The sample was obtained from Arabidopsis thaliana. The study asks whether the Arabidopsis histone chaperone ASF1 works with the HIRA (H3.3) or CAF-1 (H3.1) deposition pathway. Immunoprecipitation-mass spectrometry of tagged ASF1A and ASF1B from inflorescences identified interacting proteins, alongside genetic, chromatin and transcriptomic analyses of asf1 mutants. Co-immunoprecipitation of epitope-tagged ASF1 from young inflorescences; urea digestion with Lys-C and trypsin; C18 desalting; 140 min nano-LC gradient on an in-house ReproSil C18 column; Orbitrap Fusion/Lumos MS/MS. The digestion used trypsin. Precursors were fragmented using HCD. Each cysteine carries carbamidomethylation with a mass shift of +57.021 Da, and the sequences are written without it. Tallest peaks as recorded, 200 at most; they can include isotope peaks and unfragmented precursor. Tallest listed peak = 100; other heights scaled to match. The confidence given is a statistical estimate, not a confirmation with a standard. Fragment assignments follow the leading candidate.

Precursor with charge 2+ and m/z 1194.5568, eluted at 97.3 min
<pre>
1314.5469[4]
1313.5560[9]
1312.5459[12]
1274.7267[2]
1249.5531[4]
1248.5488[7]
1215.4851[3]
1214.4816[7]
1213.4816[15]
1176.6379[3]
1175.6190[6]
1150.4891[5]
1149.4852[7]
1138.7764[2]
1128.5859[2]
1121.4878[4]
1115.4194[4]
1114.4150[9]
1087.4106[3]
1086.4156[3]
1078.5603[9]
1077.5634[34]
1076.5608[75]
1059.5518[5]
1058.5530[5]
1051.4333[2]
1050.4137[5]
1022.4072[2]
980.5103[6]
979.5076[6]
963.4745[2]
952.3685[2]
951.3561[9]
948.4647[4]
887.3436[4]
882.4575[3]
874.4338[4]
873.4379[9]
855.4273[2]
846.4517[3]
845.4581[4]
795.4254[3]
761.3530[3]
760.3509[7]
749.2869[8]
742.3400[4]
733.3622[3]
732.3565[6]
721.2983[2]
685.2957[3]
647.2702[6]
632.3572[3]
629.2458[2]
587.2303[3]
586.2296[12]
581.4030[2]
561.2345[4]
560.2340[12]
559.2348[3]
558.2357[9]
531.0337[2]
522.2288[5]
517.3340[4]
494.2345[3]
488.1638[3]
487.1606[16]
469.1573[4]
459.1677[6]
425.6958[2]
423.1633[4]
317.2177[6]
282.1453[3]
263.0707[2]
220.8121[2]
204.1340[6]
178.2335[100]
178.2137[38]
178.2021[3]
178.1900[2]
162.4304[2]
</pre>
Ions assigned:
| m/z | ion |
|---|---|
| 204.1340 | y2 |
| 263.0707 | b2 |
| 282.1453 | internal PPS |
| 317.2177 | y3 |
| 423.1633 | b4-64 |
| 459.1677 | a4 |
| 487.1606 | b4 |
| 488.1638 | b4 isotope |
| 517.3340 | y5 |
| 522.2288 | b5-64 |
| 558.2357 | a5 |
| 559.2348 | a5 isotope |
| 560.2340 | internal PPSYD |
| 561.2345 | internal PPSYD isotope |
| 586.2296 | b5 |
| 587.2303 | b5 isotope |
| 632.3572 | y6 |
| 647.2702 | internal PPSYDS |
| 685.2957 | b6-64 |
| 721.2983 | a6 |
| 749.2869 | b6 |
| 795.4254 | y7 |
| 882.4575 | y8 |
| 951.3561 | b8 |
| 979.5076 | y9 |
| 980.5103 | y9 isotope |
| 1050.4137 | b9-64 |
| 1058.5530 | y10-18 |
| 1059.5518 | y10-18 isotope |
| 1076.5608 | y10 |
| 1077.5634 | y10 isotope |
| 1078.5603 | y10 2nd isotope |
| 1086.4156 | a9 |
| 1087.4106 | a9 isotope |
| 1114.4150 | b9 |
| 1115.4194 | b9 isotope |
| 1121.4878 | b20^2 |
| 1149.4852 | b10-64 |
| 1150.4891 | b10-64 isotope |
| 1175.6190 | y11 |
| 1213.4816 | b10 |
| 1214.4816 | b10 isotope |
| 1215.4851 | b10 2nd isotope |
| 1248.5488 | b11-64 |
| 1249.5531 | b11-64 isotope |
| 1312.5459 | b11 |
| 1313.5560 | b11 isotope |
Hits:
1) M[Oxidation]DSHVYSDYVVPPSYDSLLGK (99%)
Elemental formula: C107H158N24O36S; Calculated mass: 2387.0991 Da; Error: -0.0 ppm; Intensity explained: 61%